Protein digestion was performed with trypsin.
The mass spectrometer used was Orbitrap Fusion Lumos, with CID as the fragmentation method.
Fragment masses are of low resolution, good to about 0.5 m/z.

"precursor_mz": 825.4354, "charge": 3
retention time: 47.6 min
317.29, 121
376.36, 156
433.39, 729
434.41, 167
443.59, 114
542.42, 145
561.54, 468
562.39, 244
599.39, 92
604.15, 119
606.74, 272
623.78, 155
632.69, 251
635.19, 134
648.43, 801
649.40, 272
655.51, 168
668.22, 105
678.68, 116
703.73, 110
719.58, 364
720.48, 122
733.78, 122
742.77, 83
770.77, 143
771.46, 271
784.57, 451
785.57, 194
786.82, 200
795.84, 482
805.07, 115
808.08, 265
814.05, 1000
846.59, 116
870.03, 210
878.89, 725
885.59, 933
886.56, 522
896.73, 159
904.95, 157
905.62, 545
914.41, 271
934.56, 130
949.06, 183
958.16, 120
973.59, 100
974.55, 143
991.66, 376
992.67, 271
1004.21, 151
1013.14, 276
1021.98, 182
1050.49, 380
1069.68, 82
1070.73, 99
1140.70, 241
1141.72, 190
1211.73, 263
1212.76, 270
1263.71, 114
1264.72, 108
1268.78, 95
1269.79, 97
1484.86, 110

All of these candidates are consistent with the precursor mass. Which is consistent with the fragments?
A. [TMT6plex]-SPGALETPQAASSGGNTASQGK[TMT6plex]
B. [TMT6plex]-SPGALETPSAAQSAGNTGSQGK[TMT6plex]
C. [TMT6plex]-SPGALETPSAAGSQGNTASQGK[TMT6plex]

C fits best. b and y ions matched: 13 for A, 17 for B and 22 for C.

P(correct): 0.99
Assigned peaks:
317.29 b1
376.36 y1
433.39 y2
434.41 y2 M+1
542.42 b4
561.54 y3
604.15 y10^2
606.74 b11^2
632.69 y11^2
635.19 b12^2
648.43 y4
649.40 y4 M+1
655.51 b5
668.22 y12^2
678.68 b13^2
703.73 y13^2
719.58 y5
720.48 y5 M+1
742.77 b14^2
784.57 b6
785.57 b6 M+1
795.84 y15^2
878.89 b17^2
885.59 b7
886.56 b7 M+1
934.56 y7
973.59 y8-H2O
991.66 y8
992.67 y8 M+1
1050.49 b21^2
1069.68 b9
1070.73 y21-H2O^2
1140.70 b10
1141.72 b10 M+1
1211.73 b11
1263.71 y11
1264.72 y11 M+1
1268.78 b12